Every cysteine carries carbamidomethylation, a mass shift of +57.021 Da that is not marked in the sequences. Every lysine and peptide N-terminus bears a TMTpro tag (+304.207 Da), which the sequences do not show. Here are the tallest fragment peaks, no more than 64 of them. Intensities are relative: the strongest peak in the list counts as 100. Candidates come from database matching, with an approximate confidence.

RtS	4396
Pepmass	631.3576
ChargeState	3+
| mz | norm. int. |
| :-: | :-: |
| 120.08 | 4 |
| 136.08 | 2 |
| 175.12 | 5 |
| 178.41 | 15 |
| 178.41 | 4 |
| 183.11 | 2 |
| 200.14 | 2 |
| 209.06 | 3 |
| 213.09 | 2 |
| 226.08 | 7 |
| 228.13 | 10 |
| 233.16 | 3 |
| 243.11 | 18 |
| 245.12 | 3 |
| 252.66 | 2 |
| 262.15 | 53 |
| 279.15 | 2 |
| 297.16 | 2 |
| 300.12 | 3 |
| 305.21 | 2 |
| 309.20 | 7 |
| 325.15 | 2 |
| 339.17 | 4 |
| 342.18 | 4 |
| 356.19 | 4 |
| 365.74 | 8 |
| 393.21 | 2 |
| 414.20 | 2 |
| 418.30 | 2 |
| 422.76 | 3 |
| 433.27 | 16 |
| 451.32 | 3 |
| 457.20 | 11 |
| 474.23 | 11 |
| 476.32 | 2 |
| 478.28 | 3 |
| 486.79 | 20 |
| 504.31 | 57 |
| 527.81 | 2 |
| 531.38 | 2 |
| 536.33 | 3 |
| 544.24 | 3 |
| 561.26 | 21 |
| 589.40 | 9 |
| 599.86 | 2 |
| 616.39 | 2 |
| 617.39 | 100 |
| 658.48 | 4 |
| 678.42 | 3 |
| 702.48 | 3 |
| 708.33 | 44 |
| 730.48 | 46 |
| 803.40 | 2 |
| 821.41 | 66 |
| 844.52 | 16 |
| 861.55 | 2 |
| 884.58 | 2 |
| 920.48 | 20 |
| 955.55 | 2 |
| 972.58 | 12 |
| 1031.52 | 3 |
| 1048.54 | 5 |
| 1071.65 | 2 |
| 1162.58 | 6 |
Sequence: QALINQVLFSPDSR, 99%
Formula: C78[13C]7H139N21[15N]2O25
Calculated mass: 1891.0488 Da
Precursor mass error: +1.1 ppm
Cleavages seen: 12 of 13
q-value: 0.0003
Neutral mass: 1891.051 Da
Residues whose order the peaks leave open: P11-D12
Explained peaks: 120.08 -> imm F, 175.12 -> y1, 200.14 -> internal IN-CO, 213.09 -> internal PD, 228.13 -> internal IN, 243.11 -> internal NQ, 245.12 -> y2-NH3, 262.15 -> y2, 300.12 -> internal SPD, 305.21 -> tag ion, 342.18 -> internal NQV, 356.19 -> internal INQ, 433.27 -> b1, 457.20 -> y4-NH3, 474.23 -> y4, 476.32 -> a2, 504.31 -> b2, 544.24 -> y5-NH3, 561.26 -> y5, 589.40 -> a3, 617.39 -> b3, 702.48 -> a4, 708.33 -> y6, 730.48 -> b4, 803.40 -> y7-H2O, 821.41 -> y7, 844.52 -> b5, 920.48 -> y8, 955.55 -> b6-NH3, 972.58 -> b6, 1031.52 -> y9-NH3, 1048.54 -> y9, 1071.65 -> b7, 1162.58 -> y10

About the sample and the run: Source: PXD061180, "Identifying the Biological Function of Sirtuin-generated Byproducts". The sample comes from Homo sapiens. The study asks whether O-acetyl-ADP-ribose, a byproduct of sirtuin deacetylation, and related metabolites bind proteins. HCT116 cell lysates were treated with water or each metabolite, heated over a temperature gradient, and the soluble proteome was quantified in one TMTpro multiplex using a proteome integral solubility (PISA) assay. The runs are basic reversed-phase fractions of that single multiplex. Experimental condition: strain: HCT116; material: cell lysate; extract: soluble fraction after 48-58 °C heat gradient; multiplexed treatments: water control, O-acetyl-ADP-ribose, ADP-ribose, nicotinamide, NAD, AMP (1 mM each). Proteolysis: trypsin. The instrument in this experiment was Orbitrap Fusion Lumos; ions were fragmented by HCD.